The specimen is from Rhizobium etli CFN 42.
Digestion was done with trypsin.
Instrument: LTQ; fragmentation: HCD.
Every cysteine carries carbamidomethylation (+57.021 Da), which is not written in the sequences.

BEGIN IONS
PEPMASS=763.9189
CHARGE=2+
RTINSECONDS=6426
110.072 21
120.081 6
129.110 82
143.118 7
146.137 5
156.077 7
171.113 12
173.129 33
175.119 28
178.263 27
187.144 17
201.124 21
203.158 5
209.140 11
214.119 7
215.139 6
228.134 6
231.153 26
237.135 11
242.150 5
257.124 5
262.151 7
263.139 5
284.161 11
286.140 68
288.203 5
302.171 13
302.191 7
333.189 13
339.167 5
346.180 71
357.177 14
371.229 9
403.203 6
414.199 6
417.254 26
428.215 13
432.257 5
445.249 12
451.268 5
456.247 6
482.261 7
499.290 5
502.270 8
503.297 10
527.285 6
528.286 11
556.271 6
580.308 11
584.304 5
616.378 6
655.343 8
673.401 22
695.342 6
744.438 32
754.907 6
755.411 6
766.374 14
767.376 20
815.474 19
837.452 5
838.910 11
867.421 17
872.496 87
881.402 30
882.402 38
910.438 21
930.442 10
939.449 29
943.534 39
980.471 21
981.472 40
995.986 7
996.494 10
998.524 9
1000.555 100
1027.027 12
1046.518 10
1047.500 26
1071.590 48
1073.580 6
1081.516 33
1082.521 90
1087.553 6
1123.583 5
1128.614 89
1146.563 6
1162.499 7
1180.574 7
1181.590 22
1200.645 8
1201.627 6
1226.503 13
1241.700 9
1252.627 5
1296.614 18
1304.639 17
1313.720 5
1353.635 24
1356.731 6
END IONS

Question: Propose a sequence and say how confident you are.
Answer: VADLGAGAGAAGLAVASR
Est. probability: 99%

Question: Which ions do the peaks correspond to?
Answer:
* 175.119 = y1+
* 262.151 = y2+
* 333.189 = y3+
* 432.257 = y4+
* 503.297 = y5+
* 616.378 = y6+
* 673.401 = y7+
* 744.438 = y8+
* 815.474 = y9+
* 872.496 = y10+
* 943.534 = y11+
* 1000.555 = y12+
* 1071.590 = y13+
* 1128.614 = y14+
* 1241.700 = y15+
* 1356.731 = y16+
* 171.113 = b2+
* 286.140 = b3+
* 456.247 = b5+
* 527.285 = b6+
* 584.304 = b7+
* 655.343 = b8+
* 143.118 = a2+
* 499.290 = a6+
* 754.907 = precursor-H2O++
* 755.411 = precursor-NH3++
* 242.150 = internal LGA
* 257.124 = internal GAGA
* 357.177 = internal ADLG

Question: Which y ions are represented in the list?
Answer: y1, y2, y3, y4, y5, y6, y7, y8, y9, y10, y11, y12, y13, y14, y15 and y16.

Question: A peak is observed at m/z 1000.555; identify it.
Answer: What appears at m/z 1000.555 is y12+, namely the last 12 residues (GAGAAGLAVASR), charge 1+.

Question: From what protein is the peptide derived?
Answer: Methyltransferase protein (RHE_CH00877, Q2KBU8), residues 18 to 35.

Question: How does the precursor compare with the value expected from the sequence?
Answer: m/z calculated: 763.9179. Resulting error: +1.3 ppm.